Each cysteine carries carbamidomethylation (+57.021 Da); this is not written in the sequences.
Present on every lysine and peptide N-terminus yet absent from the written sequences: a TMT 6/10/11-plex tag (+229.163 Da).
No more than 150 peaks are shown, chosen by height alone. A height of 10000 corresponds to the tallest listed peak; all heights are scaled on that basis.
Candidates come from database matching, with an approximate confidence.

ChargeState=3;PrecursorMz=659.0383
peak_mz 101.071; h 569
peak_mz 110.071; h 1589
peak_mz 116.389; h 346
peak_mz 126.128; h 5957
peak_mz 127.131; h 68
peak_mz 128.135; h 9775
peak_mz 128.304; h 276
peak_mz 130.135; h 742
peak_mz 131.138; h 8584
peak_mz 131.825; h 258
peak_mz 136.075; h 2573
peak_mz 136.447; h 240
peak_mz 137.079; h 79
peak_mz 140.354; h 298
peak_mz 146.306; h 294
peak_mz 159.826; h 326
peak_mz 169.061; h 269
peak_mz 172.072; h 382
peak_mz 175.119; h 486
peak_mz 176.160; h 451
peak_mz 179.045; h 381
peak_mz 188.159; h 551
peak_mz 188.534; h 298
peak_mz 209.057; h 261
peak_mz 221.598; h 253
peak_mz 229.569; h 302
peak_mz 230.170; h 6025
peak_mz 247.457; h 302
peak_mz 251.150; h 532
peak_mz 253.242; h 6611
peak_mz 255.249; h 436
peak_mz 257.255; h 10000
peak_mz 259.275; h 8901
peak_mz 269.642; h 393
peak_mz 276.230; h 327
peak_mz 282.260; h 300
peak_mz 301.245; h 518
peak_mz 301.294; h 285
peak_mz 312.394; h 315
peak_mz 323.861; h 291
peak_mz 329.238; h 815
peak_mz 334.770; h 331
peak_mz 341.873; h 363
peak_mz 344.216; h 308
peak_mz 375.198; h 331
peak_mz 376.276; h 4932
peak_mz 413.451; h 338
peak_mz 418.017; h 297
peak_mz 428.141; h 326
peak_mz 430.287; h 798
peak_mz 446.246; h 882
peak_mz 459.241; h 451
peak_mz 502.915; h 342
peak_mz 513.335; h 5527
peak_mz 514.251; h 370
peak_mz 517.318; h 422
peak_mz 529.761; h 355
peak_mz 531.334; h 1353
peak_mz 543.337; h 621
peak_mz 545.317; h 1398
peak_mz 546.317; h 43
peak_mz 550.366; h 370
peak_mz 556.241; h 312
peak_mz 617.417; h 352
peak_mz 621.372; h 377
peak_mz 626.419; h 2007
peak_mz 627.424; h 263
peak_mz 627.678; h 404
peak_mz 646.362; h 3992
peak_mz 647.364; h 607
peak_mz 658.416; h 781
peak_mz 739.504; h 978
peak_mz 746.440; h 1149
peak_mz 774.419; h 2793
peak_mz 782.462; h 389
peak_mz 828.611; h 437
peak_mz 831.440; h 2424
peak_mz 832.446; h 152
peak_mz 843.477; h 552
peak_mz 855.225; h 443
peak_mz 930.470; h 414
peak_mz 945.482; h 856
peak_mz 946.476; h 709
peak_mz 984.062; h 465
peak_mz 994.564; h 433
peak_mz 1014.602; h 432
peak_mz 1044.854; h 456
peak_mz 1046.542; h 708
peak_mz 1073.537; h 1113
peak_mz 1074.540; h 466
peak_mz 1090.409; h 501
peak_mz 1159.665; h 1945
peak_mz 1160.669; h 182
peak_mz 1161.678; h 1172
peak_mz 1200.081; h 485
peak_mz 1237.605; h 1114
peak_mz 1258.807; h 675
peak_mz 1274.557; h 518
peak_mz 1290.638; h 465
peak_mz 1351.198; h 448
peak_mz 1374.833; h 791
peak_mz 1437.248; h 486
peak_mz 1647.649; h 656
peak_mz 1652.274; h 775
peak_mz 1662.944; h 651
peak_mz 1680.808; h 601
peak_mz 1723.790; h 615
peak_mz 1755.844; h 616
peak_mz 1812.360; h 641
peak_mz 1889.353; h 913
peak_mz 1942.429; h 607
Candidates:
- VTTDQGNQYLIHK (prob. 0.99)
Modifications: only the fixed ones
Calculated mass: 1974.0940 Da
Intensity explained: 50%
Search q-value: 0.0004
Protein: Uncharacterized protein (MGAL_10B037672, A0A8B6HSG2)
Protein positions: 51-63
Species: Mytilus galloprovincialis
Neutral mass: 1974.093 Da
Annotation: 101.071 is immonium Q, 110.071 is immonium H, 126.128 is tag reporter, 127.131 is tag reporter, 128.135 is tag reporter, 130.135 is tag reporter, 131.138 is tag reporter, 136.075 is immonium Y, 137.079 is immonium Y isotope, 230.170 is whole tag, 301.245 is a1+, 329.238 is b1+, 376.276 is y1+, 430.287 is b2+, 513.335 is y2+, 531.334 is b3+, 626.419 is y3+, 627.424 is y3+ isotope, 646.362 is b4+, 647.364 is b4+ isotope, 739.504 is y4+, 774.419 is b5+, 831.440 is b6+, 832.446 is b6+ isotope, 945.482 is b7+, 1073.537 is b8+, 1074.540 is b8+ isotope

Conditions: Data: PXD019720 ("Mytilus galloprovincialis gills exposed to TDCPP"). Species sampled: Mytilus galloprovincialis. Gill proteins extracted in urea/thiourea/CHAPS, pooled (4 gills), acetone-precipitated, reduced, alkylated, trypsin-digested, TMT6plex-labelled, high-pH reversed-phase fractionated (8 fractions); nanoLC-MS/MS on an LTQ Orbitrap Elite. Conditions of this sample: run type: fraction series; material: gills; mixed conditions: control, solvent control (acetone) and TDCPP 10 µg/L at 7 and 28 days; extract: high pH reversed-phase peptide fraction; fraction: fraction 5. Digest: trypsin. The experiment used LTQ Orbitrap Elite as its mass spectrometer.